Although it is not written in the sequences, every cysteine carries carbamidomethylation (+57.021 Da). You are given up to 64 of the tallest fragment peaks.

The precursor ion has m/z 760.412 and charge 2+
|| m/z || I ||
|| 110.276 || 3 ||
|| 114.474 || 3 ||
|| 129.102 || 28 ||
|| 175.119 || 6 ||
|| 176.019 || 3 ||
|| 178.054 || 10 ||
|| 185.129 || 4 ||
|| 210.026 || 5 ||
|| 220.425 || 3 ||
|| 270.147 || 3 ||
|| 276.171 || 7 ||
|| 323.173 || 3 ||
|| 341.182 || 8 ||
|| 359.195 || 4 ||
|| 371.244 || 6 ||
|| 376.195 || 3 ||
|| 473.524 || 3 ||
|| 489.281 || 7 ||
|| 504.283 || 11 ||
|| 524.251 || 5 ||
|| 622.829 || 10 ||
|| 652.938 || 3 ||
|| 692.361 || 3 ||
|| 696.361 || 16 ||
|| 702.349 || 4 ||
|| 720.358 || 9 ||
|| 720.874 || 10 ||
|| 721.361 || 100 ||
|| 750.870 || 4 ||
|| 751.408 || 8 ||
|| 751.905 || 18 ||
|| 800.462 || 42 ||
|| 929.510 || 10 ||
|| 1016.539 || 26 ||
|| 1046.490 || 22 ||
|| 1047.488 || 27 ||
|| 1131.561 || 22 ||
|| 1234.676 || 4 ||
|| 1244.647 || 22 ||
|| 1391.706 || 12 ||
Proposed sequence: KFLDSEPTIGKER
Match probability: 0.99
Mods: none
Molecular formula: C67H110N18O22
Calculated mass: 1518.8042 Da
Explained intensity: 48%
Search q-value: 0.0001
Ion assignments: 800.462: y7 | 1016.539: y9 | 1244.647: y11 | 1131.561: y10 | 751.905: precursor-17(2+) | 696.361: y12(2+) | 1391.706: y12 | 504.283: b4 | 929.510: y8 | 622.829: y11(2+) | 720.358: b6 | 751.408: precursor-18(2+) | 276.171: b2 | 489.281: y4 | 175.119: y1 | 371.244: b3-18 | 702.349: b6-18 | 692.361: a6

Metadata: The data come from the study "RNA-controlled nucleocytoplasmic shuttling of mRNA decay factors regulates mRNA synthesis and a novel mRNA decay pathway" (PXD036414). The sample was sourced from Saccharomyces cerevisiae. Sample details: treatment: anti-FLAG pull-down (bait Xrn1-FLAG); extract: SDS-PAGE in-gel tryptic digest. The digest was prepared with trypsin. MS2 spectra: HCD, acquired on Q Exactive.